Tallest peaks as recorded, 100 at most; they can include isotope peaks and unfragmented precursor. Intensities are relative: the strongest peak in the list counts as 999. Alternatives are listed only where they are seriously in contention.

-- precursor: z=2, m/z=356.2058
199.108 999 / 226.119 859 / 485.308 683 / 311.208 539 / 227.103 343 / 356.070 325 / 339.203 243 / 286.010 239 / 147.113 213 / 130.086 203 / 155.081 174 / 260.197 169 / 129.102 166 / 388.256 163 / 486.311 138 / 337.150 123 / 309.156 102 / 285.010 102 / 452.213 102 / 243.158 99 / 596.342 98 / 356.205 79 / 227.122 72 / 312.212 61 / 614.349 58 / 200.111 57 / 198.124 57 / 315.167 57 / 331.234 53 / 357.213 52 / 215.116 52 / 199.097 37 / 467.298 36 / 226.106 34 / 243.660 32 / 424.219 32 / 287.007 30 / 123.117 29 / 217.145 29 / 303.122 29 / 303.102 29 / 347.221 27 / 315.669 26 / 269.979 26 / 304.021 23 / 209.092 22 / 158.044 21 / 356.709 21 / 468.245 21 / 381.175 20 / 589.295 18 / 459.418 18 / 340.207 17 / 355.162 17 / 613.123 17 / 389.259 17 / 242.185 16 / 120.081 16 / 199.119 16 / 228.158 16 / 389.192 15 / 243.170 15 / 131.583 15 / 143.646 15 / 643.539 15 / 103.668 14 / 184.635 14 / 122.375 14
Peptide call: PEPGAIK
Confidence: confident
Mass error: +1.1 ppm | Bond coverage: 6 of 6 | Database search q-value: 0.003 | Protein's organism: Homo sapiens | Residues whose order the peaks leave open: none
Peak annotations:
y1-H2O 129.102
y1-NH3 130.086
y1 147.113
int PG 155.081
a2 199.108
a2 iso1 200.111
b2-H2O 209.092
int PGA 226.119
b2 227.103
int PGA iso1 227.122
y2-H2O 242.185
y5++ 243.158
y2-NH3 243.170
y5++ iso1 243.660
y2 260.197
y3 331.234
int PGAI 339.203
int PGAI iso1 340.207
int EPGA 355.162
prec++ 356.205
prec++ iso1 356.709
b4 381.175
y4 388.256
y4 iso1 389.259
a5 424.219
b5 452.213
y5 485.308
y5 iso1 486.311
y6-H2O 596.342
y6 614.349

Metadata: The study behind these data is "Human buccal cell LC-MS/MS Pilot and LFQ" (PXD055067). The sample was sourced from Homo sapiens. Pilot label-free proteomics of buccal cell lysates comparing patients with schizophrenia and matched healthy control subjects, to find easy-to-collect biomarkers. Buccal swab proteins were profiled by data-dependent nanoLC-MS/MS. Sample conditions: material: buccal epithelial cells; clinical group: schizophrenia. Proteins were proteolysed with trypsin. MS2 spectra: HCD, acquired on Q Exactive HF-X.